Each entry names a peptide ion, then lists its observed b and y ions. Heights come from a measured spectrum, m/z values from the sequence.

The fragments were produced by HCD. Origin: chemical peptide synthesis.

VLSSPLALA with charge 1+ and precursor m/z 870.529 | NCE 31
203.139	4 "y2"
213.160	24 "b2"
274.176	7 "y3"
300.192	6 "b3"
387.224	6 "b4"
484.313	100 "y5"
571.345	11 "y6"
597.361	12 "b6"
668.398	26 "b7"
781.482	9 "b8"

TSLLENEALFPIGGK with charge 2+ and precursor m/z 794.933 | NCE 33
147.113	3 "y1"
189.087	10 "b2"
204.134	4 "y2"
261.156	29 "y3"
302.171	17 "b3"
374.240	4 "y4"
415.255	5 "b4"
471.293	100 "y5"
544.298	2 "b5"
618.361	30 "y6"
731.445	11 "y7"
787.383	2 "b7"
802.482	16 "y8"
858.420	2 "b8"
931.525	7 "y9"
1045.568	13 "y10"
1174.610	13 "y11"
1287.694	5 "y12"

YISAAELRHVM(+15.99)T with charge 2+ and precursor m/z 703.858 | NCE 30
120.066	9 "y1"
267.101	27 "y2"
277.155	50 "b2"
364.187	18 "b3"
366.169	5 "y3"
435.224	5 "b4"
486.750	5 "y8²⁺"
503.228	7 "y4"
506.261	16 "b5"
521.277	13 "b9²⁺"
522.269	12 "y9²⁺"
565.785	72 "y10²⁺"
570.812	28 "b10²⁺"
622.327	23 "y11²⁺"
644.329	33 "b11²⁺"
659.329	18 "y5"
772.413	21 "y6"
901.456	23 "y7"
904.489	13 "b8"
972.493	35 "y8"
1041.548	18 "b9"
1043.530	27 "y9"
1130.562	100 "y10"
1140.616	19 "b10"

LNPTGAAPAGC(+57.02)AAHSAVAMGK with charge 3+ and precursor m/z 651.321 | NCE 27
147.113	6 "y1"
204.134	4 "y2"
228.134	34 "b2"
335.175	2 "y3"
406.212	6 "y4"
580.271	4 "y12²⁺"
615.790	2 "y13²⁺"
625.330	2 "b7"
645.306	15 "b14²⁺"
663.349	6 "y7"
664.316	100 "y14²⁺"
699.834	32 "y15²⁺"
735.353	17 "y16²⁺"
763.864	79 "y17²⁺"
800.408	6 "y8"
814.388	32 "y18²⁺"
862.914	91 "y19²⁺"
871.445	2 "y9"
1327.625	13 "y14"

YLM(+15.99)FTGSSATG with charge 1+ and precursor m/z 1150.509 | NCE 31
277.155	22 "b2"
424.190	100 "b3"
571.258	19 "b4"
580.257	16 "y7"
672.306	23 "b5"
729.328	16 "b6"
816.360	10 "b7"

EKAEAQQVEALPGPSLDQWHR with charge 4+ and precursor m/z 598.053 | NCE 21
393.193	8 "b7²⁺"
398.200	11 "y10³⁺"
435.895	1 "y11³⁺"
442.727	7 "b8²⁺"
458.225	1 "b4"
507.249	6 "b9²⁺"
519.759	2 "y8²⁺"
529.262	1 "b5"
535.611	2 "y14³⁺"
542.767	9 "b10²⁺"
548.270	2 "y9²⁺"
578.297	2 "y15³⁺"
596.797	100 "y10²⁺"
599.309	6 "b11²⁺"
626.316	1 "y4"
653.339	8 "y11²⁺"
657.320	3 "b6"
688.857	14 "y12²⁺"
753.378	31 "y13²⁺"
785.379	8 "b7"
802.913	11 "y14²⁺"
866.942	2 "y15²⁺"
884.447	2 "b8"
1066.530	1 "y19²⁺"
1084.527	3 "b10"
1192.586	2 "y10"

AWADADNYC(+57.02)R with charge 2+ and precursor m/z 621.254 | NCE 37
175.119	24 "y1"
258.124	76 "b2"
329.161	3 "b3"
335.150	11 "y2"
444.188	2 "b4"
498.213	12 "y3"
612.256	83 "y4"
727.283	23 "y5"
798.320	75 "y6"
913.347	53 "y7"
984.384	100 "y8"

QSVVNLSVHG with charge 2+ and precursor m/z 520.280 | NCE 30
213.098	98 "y2"
216.098	22 "b2"
312.167	17 "y3"
315.166	17 "b3"
363.201	7 "y7²⁺"
399.199	46 "y4"
414.235	3 "b4"
456.251	3 "y9²⁺"
482.764	2 "b9²⁺"
512.283	42 "y5"
626.326	100 "y6"
725.394	60 "y7"
824.462	28 "y8"
911.495	17 "y9"

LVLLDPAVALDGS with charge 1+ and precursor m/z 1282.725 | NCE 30
213.160	68 "b2"
326.244	66 "b3"
439.328	14 "b4"
462.219	15 "y5"
554.355	62 "b5"
561.288	13 "y6"
722.445	50 "b7"
729.378	100 "y8"
821.513	39 "b8"
844.405	7 "y9"
892.550	30 "b9"
1005.634	6 "b10"

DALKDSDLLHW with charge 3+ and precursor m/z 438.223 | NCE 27
187.071	43 "b2"
205.097	37 "y1"
284.666	17 "y4²⁺"
342.156	59 "y2"
455.240	74 "y3"
507.256	62 "y8²⁺"
543.277	6 "b5"
554.785	23 "b10²⁺"
563.798	100 "y9²⁺"
568.324	34 "y4"
599.317	12 "y10²⁺"
630.309	11 "b6"
683.351	11 "y5"
745.336	53 "b7"
770.383	11 "y6"
885.410	61 "y7"
1013.505	7 "y8"